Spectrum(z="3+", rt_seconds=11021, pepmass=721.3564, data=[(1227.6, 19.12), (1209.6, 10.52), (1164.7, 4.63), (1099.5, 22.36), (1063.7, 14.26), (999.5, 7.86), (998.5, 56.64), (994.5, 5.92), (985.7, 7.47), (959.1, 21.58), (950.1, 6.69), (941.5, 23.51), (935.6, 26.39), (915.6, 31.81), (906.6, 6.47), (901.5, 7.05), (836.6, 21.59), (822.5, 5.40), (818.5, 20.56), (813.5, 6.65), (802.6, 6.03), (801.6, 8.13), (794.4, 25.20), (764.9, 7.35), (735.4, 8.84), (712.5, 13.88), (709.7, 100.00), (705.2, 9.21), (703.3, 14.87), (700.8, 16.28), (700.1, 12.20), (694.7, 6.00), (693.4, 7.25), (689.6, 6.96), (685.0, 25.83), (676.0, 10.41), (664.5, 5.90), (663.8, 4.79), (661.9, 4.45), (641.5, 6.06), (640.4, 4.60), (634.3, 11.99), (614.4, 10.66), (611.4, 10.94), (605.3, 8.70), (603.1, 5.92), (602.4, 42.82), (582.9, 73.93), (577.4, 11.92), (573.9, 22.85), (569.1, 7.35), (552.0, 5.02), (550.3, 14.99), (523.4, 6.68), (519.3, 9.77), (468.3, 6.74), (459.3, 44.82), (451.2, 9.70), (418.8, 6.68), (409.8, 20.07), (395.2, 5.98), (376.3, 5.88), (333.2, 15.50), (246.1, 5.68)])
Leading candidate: [+229.1629]-SFISATVQTGFC[+57.0215]DWSAR 0.99
Modified residues: a TMT 6/10/11-plex tag on the N-terminus and carbamidomethylation on C12; Intensity explained: 66%; Bond coverage: 14 of 16; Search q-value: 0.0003; Protein: Regulatory-associated protein of mTOR (RPTOR, Q8N122); Organism: Homo sapiens; Residues whose order the peaks leave open: S1-I3
Explained peaks: 246.1 y2; 333.2 y3; 519.3 y4; 634.3 y5; 794.4 y6; 941.5 y7; 998.5 y8; 1099.5 y9; 550.3 y9^2+; 1227.6 y10; 614.4 y10^2+; 663.8 y11^2+; 577.4 b3; 664.5 b4; 735.4 b5; 836.6 b6; 935.6 b7; 1063.7 b8; 1164.7 b9; 582.9 b9^2+; 611.4 b10^2+; 685.0 b11^2+; 764.9 b12^2+; 822.5 b13^2+; 915.6 b14^2+; 959.1 b15^2+; 994.5 b16^2+; 1209.6 y10-H2O; 605.3 y10-H2O^2+; 818.5 b6-H2O; 523.4 b8-H2O^2+; 573.9 b9-H2O^2+; 602.4 b10-H2O^2+; 676.0 b11-H2O^2+; 813.5 b13-H2O^2+; 906.6 b14-H2O^2+; 950.1 b15-H2O^2+; 985.7 b16-H2O^2+; 999.5 y8 isotope

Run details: Origin (species): Homo sapiens. Experimental condition: run type: fraction series; strain: Jurkat; material: cells; health: T-cell acute lymphoblastic leukemia cell line; time: 4 hours; tmt channels: vehicle (DMSO) x3, ALV1 1 µM, ALV2 1 µM; fraction: 13. The proteins were cleaved with trypsin. For these measurements the instrument was Orbitrap Fusion Lumos and fragmentation was done by CID. Fragment masses are of low resolution, good to about 0.5 m/z.